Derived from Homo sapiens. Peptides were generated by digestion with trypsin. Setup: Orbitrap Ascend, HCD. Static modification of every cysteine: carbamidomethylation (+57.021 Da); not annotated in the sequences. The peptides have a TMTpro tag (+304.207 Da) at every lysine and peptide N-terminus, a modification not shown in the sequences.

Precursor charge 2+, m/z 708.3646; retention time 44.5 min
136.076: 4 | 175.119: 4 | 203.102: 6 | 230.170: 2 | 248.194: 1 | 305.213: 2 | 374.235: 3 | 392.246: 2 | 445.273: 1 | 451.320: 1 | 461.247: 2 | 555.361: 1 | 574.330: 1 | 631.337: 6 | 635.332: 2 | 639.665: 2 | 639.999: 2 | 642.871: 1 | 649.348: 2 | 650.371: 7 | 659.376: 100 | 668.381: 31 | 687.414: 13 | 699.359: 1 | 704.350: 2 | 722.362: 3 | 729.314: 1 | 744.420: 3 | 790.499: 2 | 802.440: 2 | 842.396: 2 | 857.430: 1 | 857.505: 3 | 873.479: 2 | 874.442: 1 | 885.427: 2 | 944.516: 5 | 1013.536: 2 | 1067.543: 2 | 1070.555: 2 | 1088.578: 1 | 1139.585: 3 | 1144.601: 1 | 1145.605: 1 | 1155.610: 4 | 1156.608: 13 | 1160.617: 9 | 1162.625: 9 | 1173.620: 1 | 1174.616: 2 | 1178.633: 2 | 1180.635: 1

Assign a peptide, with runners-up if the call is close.
S(ph)AADLISQAR
How sure: 0.99
Other candidates: n/a

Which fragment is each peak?
mz,ion
659.376,p-H3PO4++
687.414,y6
631.337,b4-H3PO4
944.516,y9
175.119,y1
857.505,b6-H3PO4
744.420,b5-H3PO4
873.479,y8
305.213,intact tag
461.247,y4
842.396,b5
802.440,y7
699.359,p-H2O++
574.330,y5
445.273,b2-H3PO4
729.314,b4

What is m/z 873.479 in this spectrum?
m/z 873.479 is labelled y8, which refers to the last 8 residues (ADLISQAR), charge 1+.

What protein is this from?
Dihydropyrimidinase-related protein 3 (DPYSL3, Q14195), residues 259 to 268.